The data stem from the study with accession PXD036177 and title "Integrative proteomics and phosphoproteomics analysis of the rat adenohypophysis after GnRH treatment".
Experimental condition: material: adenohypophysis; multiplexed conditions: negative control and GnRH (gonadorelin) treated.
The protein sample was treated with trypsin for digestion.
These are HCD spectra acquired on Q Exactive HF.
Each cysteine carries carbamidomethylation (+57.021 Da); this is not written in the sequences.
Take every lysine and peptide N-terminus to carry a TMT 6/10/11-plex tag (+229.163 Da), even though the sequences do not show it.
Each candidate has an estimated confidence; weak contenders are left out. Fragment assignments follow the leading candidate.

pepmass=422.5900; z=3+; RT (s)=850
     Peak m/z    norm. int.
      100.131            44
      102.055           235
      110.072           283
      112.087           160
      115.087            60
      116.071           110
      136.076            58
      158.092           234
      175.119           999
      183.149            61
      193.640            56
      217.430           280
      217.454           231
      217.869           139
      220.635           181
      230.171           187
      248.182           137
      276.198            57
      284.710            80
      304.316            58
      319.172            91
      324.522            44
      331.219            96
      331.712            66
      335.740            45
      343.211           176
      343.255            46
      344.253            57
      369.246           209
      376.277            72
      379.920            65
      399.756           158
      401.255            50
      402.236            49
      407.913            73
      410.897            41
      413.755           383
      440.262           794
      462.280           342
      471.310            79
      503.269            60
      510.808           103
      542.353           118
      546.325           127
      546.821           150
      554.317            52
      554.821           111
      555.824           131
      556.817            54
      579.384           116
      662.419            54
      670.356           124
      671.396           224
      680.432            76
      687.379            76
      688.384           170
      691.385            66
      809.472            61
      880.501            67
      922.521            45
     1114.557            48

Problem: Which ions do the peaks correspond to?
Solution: 175.119 y1; 343.211 y3; 440.262 y4; 220.635 y4(2+); 670.356 y6; 880.501 y8; 193.640 b1(2+); 413.755 b5(2+); 462.280 b6(2+); 510.808 b7(2+); 546.325 b8(2+); 158.092 y1-NH3; 579.384 b3-NH3; 680.432 b4-NH3; 809.472 b5-NH3; 102.055 imm. E; 112.087 imm. R-NH3; 230.171 intact tag; 546.821 b8(2+) iso1

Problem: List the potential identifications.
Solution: RPLTEPPAR, confident